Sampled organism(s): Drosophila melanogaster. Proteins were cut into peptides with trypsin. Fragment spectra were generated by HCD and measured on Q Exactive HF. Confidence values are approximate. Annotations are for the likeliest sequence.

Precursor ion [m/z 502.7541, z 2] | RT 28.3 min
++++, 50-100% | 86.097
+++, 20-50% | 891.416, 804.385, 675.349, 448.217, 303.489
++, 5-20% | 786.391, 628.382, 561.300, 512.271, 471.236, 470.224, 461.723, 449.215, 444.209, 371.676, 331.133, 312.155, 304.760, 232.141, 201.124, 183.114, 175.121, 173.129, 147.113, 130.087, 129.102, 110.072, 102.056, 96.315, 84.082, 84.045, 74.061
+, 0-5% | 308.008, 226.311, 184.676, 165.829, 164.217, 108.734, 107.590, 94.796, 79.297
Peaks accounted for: y1 = 175.12 | y2 = 232.14 | y4 = 448.22 | y5 = 561.30 | y6 = 675.35 | y7 = 804.39 | y8 = 891.42 | b2 = 201.12 | b4 = 444.21 | b2-H2O = 183.11 | b3-H2O = 312.16 | a2 = 173.13 | E-H2O immonium = 84.05 | L/I immonium = 86.10 | E immonium = 102.06
Proposed peptide: ISENLSEGR (99%)
Formula: C40H69N13O17
Error: +0.2 ppm
Matched intensity: 63%
Source protein: Actin-related protein 3 (Arp3, P32392)
Protein positions: 349-357
Order taken from the database: S6-E7